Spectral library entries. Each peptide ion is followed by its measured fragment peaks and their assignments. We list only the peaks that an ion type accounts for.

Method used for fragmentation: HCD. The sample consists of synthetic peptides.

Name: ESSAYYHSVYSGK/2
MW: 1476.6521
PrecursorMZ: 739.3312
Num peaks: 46
102.054 8 a1
110.071 14 immonium H
129.102 28 y1-H2O
130.086 12 y1-NH3
136.075 42 immonium Y
147.112 27 y1
186.123 14 y2-H2O
189.087 18 a2
199.071 20 b2-H2O
204.133 42 y2
217.080 12 b2
228.097 8 internal-SSA-H2O
246.108 7 internal-SSA
286.103 44 b3-H2O
291.166 58 y3
301.130 9 internal-YH
304.114 14 b3
357.139 41 b4-H2O
375.150 14 b4
389.196 13 y7++
454.229 46 y4
470.730 17 y8++
487.230 15 internal-YHSV
520.203 21 b5-H2O
538.220 7 b5
552.259 34 y9++
553.295 17 y5
587.780 19 y10++
622.292 16 y11-H2O++
631.295 31 y11++
640.328 75 y6
674.807 26 y12++
730.325 92 precursor-H2O++
759.377 18 y7-H2O
777.387 100 y7
820.332 12 b7-H2O
838.330 17 b7
907.356 12 b8-H2O
922.450 7 y8-H2O
925.363 16 b8
940.450 89 y8
1006.424 22 b9-H2O
1103.510 60 y9
1169.473 11 b10-H2O
1174.539 21 y10
1261.576 19 y11
Chance of being right: 99%

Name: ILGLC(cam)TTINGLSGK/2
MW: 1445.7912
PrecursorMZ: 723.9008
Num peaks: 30
129.102 41 y1-H2O
130.086 18 y1-NH3
133.043 26 immonium C(cam)
143.117 21 internal-LG-CO
147.112 32 y1
171.112 15 internal-LG
173.128 11 internal-LS-CO
183.112 9 internal-LS-H2O
187.143 14 internal-TI-CO
197.128 15 internal-TI-H2O
199.180 100 a2
201.122 14 internal-LS
204.133 17 y2
215.138 13 internal-TI
227.174 55 b2
262.084 15 internal-C(cam)T
284.196 92 b3
285.155 7 internal-ING
291.166 41 y3
331.143 12 internal-GLC(cam)
404.248 7 y4
444.225 11 internal-LGLC(cam)
461.272 40 y5
558.288 10 y6-NH3
575.313 58 y6
688.398 27 y7
789.443 33 y8
890.490 38 y9
1033.486 10 y10-NH3
1050.521 42 y10
Chance of being right: 99%